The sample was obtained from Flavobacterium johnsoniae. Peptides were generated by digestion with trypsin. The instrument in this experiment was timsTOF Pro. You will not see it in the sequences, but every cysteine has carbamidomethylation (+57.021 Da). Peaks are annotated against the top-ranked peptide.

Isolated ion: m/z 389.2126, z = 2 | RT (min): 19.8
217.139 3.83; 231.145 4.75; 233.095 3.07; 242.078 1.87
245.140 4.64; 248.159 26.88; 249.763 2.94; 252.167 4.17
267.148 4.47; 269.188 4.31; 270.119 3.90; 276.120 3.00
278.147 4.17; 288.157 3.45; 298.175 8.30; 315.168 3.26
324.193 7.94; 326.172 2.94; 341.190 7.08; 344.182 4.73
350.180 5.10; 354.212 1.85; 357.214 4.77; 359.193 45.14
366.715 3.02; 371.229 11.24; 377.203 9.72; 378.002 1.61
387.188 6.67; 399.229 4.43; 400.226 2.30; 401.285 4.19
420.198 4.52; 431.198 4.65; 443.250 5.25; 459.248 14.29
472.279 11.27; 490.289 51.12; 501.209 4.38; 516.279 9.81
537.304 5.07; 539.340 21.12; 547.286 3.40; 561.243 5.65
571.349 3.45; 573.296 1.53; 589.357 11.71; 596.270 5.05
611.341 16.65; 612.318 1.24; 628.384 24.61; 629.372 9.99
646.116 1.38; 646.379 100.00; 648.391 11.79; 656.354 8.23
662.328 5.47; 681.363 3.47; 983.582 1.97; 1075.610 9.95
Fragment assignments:
y6: 646.379
y4: 490.289
y3-H2O: 359.193
y2: 248.159
y5: 589.357
y4-H2O: 472.279
y3: 377.203
internal VLET: 443.250
internal LET: 344.182
y5-H2O: 571.349
internal LET-H2O: 326.172
Peptide: MGVLETK
Estimated confidence: secure
Other contenders: none
Modified residues: none | Elemental formula: C33H60N8O11S | Monoisotopic mass: 776.4102 Da | Observed mass: 776.411 Da